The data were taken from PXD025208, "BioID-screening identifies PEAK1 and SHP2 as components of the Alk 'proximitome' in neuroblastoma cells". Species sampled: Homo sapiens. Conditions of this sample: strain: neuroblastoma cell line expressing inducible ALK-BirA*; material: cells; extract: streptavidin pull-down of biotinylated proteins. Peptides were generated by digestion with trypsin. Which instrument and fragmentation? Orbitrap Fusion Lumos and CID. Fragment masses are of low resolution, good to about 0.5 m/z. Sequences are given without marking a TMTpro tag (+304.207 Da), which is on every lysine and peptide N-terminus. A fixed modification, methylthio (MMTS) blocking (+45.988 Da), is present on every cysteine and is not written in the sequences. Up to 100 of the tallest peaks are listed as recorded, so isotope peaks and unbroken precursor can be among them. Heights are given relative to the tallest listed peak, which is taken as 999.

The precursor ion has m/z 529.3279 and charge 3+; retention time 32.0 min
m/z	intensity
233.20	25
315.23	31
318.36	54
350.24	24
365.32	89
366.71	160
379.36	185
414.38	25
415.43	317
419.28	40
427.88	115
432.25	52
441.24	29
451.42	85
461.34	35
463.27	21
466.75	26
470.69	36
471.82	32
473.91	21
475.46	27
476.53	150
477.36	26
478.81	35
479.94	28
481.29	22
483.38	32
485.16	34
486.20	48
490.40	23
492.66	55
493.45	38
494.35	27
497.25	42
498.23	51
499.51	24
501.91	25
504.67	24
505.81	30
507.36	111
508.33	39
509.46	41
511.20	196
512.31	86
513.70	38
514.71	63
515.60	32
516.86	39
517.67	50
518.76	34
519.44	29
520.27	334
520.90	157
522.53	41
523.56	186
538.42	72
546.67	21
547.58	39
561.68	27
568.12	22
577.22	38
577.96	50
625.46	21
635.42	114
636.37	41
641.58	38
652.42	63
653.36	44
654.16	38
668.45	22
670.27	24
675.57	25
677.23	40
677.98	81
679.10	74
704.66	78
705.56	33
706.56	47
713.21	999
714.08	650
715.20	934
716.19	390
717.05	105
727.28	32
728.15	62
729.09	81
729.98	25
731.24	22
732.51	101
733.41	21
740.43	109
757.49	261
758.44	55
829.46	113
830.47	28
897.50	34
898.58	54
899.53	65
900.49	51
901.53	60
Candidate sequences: {"RPAQPPPSK": "99%"}
Mods: only the fixed ones
Share of listed intensity explained: 24%
Backbone bonds with an ion: 6 of 8
Protein: Striated muscle preferentially expressed protein kinase (SPEG, Q15772)
Residues: 297-305
Species: Homo sapiens
Stretches of unproven order: P2-Q4
What each peak is: 415.43 y5²⁺, 757.49 b4, 523.56 precursor-H2O³⁺, 379.36 b4²⁺, 366.71 y4²⁺, 476.53 b6²⁺, 427.88 b5²⁺, 635.42 y3, 829.46 y5, 740.43 b4-NH3, 732.51 y4, 451.42 y1, 538.42 y2, 758.44 b4+i, 636.37 y3+i, 461.34 b1, 830.47 y5+i, 733.41 y4+i